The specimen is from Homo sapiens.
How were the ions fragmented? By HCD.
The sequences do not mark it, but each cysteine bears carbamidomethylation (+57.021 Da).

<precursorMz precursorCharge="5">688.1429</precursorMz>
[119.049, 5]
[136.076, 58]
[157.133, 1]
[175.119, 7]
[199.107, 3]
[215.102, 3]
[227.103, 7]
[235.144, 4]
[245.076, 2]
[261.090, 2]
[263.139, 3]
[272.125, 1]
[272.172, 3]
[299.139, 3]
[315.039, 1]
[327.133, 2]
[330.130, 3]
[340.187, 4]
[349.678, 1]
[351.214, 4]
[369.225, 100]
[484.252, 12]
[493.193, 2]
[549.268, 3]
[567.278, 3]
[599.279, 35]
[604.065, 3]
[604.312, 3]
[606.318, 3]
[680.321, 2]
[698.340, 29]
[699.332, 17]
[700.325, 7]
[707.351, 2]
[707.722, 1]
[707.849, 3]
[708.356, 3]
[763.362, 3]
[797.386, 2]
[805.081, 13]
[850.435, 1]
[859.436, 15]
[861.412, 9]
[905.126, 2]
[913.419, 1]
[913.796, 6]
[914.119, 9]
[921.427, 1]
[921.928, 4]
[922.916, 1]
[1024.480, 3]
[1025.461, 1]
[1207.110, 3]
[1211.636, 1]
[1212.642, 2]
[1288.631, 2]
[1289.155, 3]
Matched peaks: 136.076: imm. Y; 175.119: y1; 199.107: a2; 215.102: internal-VD; 227.103: b2; 235.144: internal-YV-CO; 263.139: internal-YV; 272.172: y2; 299.139: internal-YY-CO; 327.133: internal-YY; 330.130: internal-VDD; 340.187: b3; 349.678: y6²⁺; 351.214: y3-H2O; 369.225: y3; 484.252: y4; 493.193: internal-YVDD; 599.279: b5; 698.340: y6; 707.722: b19³⁺; 805.081: b21³⁺; 859.436: b22³⁺; 861.412: y7; 913.796: b23³⁺; 922.916: y15-NH3²⁺; 1024.480: y8; 1207.110: b21²⁺; 1288.631: b22²⁺
Peptide matches:
1. PELMQHLGASKRRALGNNFYEYYVDDPPR, strong
Elemental formula: C153H230N44O45S
Monoisotopic mass: 3435.6782 Da
Intensity explained: 79%
Taxon: Homo sapiens
Neutral mass: 3435.678 Da